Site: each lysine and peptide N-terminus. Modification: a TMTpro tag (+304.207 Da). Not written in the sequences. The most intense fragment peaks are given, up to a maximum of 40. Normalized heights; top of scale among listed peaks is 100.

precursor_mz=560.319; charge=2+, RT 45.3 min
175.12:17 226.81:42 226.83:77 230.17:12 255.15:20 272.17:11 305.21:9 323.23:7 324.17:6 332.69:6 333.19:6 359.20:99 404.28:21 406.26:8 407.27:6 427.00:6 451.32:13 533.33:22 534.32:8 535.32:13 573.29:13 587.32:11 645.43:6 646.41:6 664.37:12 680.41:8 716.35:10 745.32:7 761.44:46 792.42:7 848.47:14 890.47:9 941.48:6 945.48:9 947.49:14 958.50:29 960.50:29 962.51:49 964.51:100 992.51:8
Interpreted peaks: 175.12 y1, 255.15 y2-NH3, 272.17 y2, 305.21 tag ion, 359.20 y3, 404.28 b1, 533.33 b2, 587.32 y5, 646.41 b3, 716.35 y6, 761.44 b4, 848.47 b5
Top hit: VEIDSPR 99%
Calculated mass: 1118.6256 Da
Cleavages seen: 6 of 6
Observed mass: 1118.623 Da
Stretches of unproven order: none

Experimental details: Proteins were subjected to digestion with trypsin. MS/MS acquired on Orbitrap Fusion Lumos.